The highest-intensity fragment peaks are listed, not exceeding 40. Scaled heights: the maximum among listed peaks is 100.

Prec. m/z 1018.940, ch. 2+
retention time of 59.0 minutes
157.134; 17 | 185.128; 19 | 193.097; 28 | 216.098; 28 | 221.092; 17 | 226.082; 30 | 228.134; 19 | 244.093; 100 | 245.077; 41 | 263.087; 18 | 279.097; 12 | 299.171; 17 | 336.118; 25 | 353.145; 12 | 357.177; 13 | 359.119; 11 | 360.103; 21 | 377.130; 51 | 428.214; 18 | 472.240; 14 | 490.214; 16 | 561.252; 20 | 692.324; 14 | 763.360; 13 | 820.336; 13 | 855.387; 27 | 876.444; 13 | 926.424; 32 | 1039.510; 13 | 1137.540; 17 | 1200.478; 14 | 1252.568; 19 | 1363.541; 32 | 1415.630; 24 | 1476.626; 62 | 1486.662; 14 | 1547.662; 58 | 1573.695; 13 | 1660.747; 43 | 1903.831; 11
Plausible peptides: {"GYDQSAYDGKDYIALNED": 0.99}
Elemental formula: C88H125N21O35
Monoisotopic mass: 2035.8647 Da
Intensity explained: 82%
Organism: Homo sapiens
Residues the ladder does not order: G1-Y2, G9-D11
Peak assignments:
* 157.134 = internal-IA-CO
* 185.128 = internal-IA
* 193.097 = a2
* 216.098 = internal-QS
* 221.092 = b2
* 228.134 = internal-LN
* 244.093 = internal-DQ
* 245.077 = y2-H2O
* 263.087 = y2
* 279.097 = internal-YD
* 299.171 = internal-ALN
* 336.118 = b3
* 357.177 = internal-LNE
* 359.119 = y3-H2O
* 360.103 = y3-NH3
* 377.130 = y3
* 428.214 = internal-ALNE
* 490.214 = y4
* 561.252 = y5
* 1137.540 = y10
* 1200.478 = b11
* 1252.568 = y11
* 1363.541 = b12
* 1415.630 = y12
* 1476.626 = b13
* 1486.662 = y13
* 1547.662 = b14
* 1573.695 = y14
* 1660.747 = b15
* 1903.831 = b17

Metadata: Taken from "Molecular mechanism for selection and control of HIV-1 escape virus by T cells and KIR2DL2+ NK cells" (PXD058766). Species listed for the study: Homo sapiens and Human immunodeficiency virus 1. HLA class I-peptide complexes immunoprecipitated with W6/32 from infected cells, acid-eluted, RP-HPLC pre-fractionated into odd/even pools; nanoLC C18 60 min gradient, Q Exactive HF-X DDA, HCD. The sample: strain: CD4.221-C*12:02; material: B lymphoblastoid cells; treatment: HIV-1 NL4-3 PolV472A infection; genotype: virus Pol V472A mutant; time: 3 days post infection; extract: HLA class I peptides (W6/32 immunoprecipitation); fraction: even fraction pool. Note that the peptides were measured with no protease digestion.